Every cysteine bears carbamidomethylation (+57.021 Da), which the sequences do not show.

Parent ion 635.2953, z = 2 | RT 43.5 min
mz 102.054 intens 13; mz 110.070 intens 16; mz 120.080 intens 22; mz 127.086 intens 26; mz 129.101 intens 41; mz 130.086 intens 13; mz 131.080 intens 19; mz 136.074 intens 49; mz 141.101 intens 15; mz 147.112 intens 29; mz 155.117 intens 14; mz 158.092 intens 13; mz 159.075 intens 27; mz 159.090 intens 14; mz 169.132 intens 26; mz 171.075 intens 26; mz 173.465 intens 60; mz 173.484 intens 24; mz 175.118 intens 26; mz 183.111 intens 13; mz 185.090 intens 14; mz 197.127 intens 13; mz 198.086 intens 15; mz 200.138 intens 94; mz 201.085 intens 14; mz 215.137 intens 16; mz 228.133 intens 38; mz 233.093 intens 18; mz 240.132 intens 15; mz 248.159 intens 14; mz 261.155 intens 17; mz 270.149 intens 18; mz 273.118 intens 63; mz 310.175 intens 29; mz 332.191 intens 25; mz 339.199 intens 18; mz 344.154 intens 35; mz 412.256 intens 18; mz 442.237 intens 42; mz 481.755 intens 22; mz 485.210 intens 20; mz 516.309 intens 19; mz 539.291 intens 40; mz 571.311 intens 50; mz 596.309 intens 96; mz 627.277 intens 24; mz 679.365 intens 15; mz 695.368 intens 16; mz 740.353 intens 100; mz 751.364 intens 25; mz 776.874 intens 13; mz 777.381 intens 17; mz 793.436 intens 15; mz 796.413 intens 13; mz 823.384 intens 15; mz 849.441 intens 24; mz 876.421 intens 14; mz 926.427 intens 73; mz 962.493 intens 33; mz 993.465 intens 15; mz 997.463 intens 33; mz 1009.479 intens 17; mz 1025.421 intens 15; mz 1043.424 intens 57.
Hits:
1. TGNAWGSSNFTK (0.99)
Precursor mass error: -2.0 ppm
Matched intensity: 27%
Bond coverage: 6 of 11
Precursor neutral mass: 1268.576 Da
Stretches of unproven order: T1-G2, G6-F10
Marked peaks:
mz 102.054 intens 13 (none); mz 110.070 intens 16 (none); mz 120.080 intens 22 (Imm-F); mz 127.086 intens 26 (none); mz 129.101 intens 41 (y1-18); mz 130.086 intens 13 (y1-17); mz 131.080 intens 19 (a2); mz 136.074 intens 49 (none); mz 141.101 intens 15 (none); mz 147.112 intens 29 (y1); mz 155.117 intens 14 (none); mz 158.092 intens 13 (none); mz 159.075 intens 27 (b2); mz 159.090 intens 14 (Imm-W); mz 169.132 intens 26 (none); mz 171.075 intens 26 (none); mz 173.465 intens 60 (none); mz 173.484 intens 24 (none); mz 175.118 intens 26 (none); mz 183.111 intens 13 (none); mz 185.090 intens 14 (none); mz 197.127 intens 13 (none); mz 198.086 intens 15 (none); mz 200.138 intens 94 (none); mz 201.085 intens 14 (none); mz 215.137 intens 16 (none); mz 228.133 intens 38 (none); mz 233.093 intens 18 (none); mz 240.132 intens 15 (none); mz 248.159 intens 14 (y2); mz 261.155 intens 17 (none); mz 270.149 intens 18 (none); mz 273.118 intens 63 (b3); mz 310.175 intens 29 (none); mz 332.191 intens 25 (none); mz 339.199 intens 18 (none); mz 344.154 intens 35 (b4); mz 412.256 intens 18 (none); mz 442.237 intens 42 (none); mz 481.755 intens 22 (none); mz 485.210 intens 20 (none); mz 516.309 intens 19 (none); mz 539.291 intens 40 (none); mz 571.311 intens 50 (none); mz 596.309 intens 96 (none); mz 627.277 intens 24 (none); mz 679.365 intens 15 (none); mz 695.368 intens 16 (none); mz 740.353 intens 100 (y7); mz 751.364 intens 25 (none); mz 776.874 intens 13 (none); mz 777.381 intens 17 (none); mz 793.436 intens 15 (none); mz 796.413 intens 13 (none); mz 823.384 intens 15 (none); mz 849.441 intens 24 (none); mz 876.421 intens 14 (none); mz 926.427 intens 73 (y8); mz 962.493 intens 33 (none); mz 993.465 intens 15 (none); mz 997.463 intens 33 (y9); mz 1009.479 intens 17 (none); mz 1025.421 intens 15 (none); mz 1043.424 intens 57 (none).

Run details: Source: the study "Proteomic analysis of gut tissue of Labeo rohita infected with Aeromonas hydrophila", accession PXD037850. The sample material stems from Labeo rohita. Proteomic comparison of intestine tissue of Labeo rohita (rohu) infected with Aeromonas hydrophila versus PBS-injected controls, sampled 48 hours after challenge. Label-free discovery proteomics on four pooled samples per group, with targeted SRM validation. Recorded for this sample: material: intestine tissue; treatment: vehicle (PBS injection); time: 48 hours post infection. The proteins underwent trypsin digestion. Fragmentation by HCD; spectra measured on Orbitrap Fusion.